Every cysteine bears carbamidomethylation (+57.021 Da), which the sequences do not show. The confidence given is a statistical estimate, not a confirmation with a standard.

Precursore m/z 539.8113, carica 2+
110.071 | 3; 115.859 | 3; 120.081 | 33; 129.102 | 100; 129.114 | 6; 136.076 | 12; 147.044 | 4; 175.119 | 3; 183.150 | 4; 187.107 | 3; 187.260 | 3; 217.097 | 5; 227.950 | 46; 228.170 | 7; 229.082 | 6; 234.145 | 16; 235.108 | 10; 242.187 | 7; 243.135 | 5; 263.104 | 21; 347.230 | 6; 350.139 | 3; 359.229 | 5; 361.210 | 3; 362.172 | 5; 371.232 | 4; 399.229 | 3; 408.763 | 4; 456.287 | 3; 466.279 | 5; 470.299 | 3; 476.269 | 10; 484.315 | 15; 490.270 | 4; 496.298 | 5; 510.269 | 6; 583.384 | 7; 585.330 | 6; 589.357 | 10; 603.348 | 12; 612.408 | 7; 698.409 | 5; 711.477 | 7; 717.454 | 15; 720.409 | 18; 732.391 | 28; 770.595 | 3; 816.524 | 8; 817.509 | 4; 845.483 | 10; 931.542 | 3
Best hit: FDVKIEIKS
Match confidence: 0.99
Elemental formula: C50H83N11O15; Monoisotopic mass: 1077.6070 Da; Precursor error: +1.0 ppm; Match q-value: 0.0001; Measured neutral mass: 1077.608 Da; Residues the ladder does not order: K8-S9
Peaks accounted for: 120.081 [Imm-F] | 228.170 [int VK] | 234.145 [y2] | 235.108 [a2] | 242.187 [int KI] | 243.135 [int IE] | 263.104 [b2] | 347.230 [y3] | 359.229 [y6++] | 362.172 [b3] | 371.232 [int KIE] | 408.763 [y7++] | 466.279 [y8++] | 470.299 [int VKIE] | 476.269 [y4] | 484.315 [int KIEI] | 490.270 [b4] | 585.330 [b5-H2O] | 589.357 [y5] | 603.348 [b5] | 717.454 [y6] | 732.391 [b6] | 816.524 [y7] | 845.483 [b7] | 931.542 [y8]

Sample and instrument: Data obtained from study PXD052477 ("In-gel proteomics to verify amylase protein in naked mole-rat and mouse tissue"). Species in the dataset: Mus musculus and Heterocephalus glaber. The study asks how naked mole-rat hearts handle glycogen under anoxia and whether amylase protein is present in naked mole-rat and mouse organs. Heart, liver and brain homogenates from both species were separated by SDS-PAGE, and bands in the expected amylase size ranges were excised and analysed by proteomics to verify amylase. The digestion used trypsin. Recorded with HCD fragmentation (instrument: Orbitrap Exploris 480).